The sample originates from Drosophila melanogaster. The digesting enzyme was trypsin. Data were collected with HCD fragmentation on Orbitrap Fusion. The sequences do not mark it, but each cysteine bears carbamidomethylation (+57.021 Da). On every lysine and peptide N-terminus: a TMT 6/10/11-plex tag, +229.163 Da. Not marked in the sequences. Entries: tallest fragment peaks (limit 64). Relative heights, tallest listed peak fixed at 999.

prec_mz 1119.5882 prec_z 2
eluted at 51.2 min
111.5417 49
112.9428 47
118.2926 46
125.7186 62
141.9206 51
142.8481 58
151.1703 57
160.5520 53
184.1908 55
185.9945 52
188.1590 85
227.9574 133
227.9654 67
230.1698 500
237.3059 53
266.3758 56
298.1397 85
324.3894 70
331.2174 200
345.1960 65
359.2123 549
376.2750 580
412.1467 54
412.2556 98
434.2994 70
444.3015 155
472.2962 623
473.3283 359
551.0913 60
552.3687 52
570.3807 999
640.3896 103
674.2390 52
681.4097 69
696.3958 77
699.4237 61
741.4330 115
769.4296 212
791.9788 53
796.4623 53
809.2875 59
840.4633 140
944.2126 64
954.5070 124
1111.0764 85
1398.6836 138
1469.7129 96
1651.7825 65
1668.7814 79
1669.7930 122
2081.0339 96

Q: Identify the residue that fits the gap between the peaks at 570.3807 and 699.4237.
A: The gap is 129.0430, which matches glutamate (E), residue mass 129.0426.

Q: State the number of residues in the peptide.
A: 18 amino acid residues.

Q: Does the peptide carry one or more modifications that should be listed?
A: None.

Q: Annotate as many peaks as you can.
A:
- 230.1698: cleaved tag
- 298.1397: PAE internal
- 331.2174: a1
- 359.2123: b1
- 376.2750: y1
- 444.3015: a2
- 472.2962: b2
- 473.3283: y2
- 552.3687: y3-18
- 570.3807: y3
- 640.3896: b4
- 681.4097: y4-18
- 699.4237: y4
- 741.4330: a5
- 769.4296: b5
- 840.4633: b6
- 954.5070: b7
- 1111.0764: prec-17^2
- 1668.7814: b15
- 1669.7930: b15 iso1

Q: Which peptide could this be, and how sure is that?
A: ELPAEANGGAEEAAEPPK, confident

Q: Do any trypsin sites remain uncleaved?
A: None present.

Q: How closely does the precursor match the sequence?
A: Compared with the calculated m/z (1119.5863), the error amounts to +1.7 ppm.

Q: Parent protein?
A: Recombination repair protein 1 (Rrp1, P27864), residues 165 to 182.